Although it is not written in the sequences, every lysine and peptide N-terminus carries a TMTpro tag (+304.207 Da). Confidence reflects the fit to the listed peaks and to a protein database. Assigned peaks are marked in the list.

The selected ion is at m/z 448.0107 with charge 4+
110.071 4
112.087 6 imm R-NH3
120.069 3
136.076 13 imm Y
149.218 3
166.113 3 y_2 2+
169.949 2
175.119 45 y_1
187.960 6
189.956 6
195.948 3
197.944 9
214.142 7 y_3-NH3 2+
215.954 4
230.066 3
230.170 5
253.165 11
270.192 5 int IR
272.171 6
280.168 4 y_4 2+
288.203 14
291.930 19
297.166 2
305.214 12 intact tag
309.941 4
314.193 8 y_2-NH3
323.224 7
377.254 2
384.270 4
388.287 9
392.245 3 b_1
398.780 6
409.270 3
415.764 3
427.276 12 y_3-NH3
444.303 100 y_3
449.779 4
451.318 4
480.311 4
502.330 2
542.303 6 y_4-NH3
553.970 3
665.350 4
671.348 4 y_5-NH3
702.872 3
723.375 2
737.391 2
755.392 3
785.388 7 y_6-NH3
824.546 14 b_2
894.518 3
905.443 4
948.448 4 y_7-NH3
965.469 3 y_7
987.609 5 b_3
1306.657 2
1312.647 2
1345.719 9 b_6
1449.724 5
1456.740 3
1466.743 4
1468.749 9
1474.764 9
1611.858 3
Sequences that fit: {"SKYNEDIRR": 0.99}
PTMs: only the fixed ones
Chemical formula: C65[13C]14H131N19[15N]4O23
Monoisotopic mass: 1788.0139 Da
Share of listed intensity explained: 56%
Cleavages seen: 7 of 8
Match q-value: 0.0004
Source protein: Mitochondrial fission 1 protein (Fis1, Q9CQ92)
Residues: 45-53
Precursor neutral mass: 1788.014 Da

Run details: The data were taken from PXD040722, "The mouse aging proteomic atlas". Taxonomy: Mus musculus. Conditions of this sample: strain: C57BL/6J; genotype: wild type; mixed in run: ages 6, 15, 24 and 30 months. The protease here was trypsin. MS used: Orbitrap Fusion Lumos.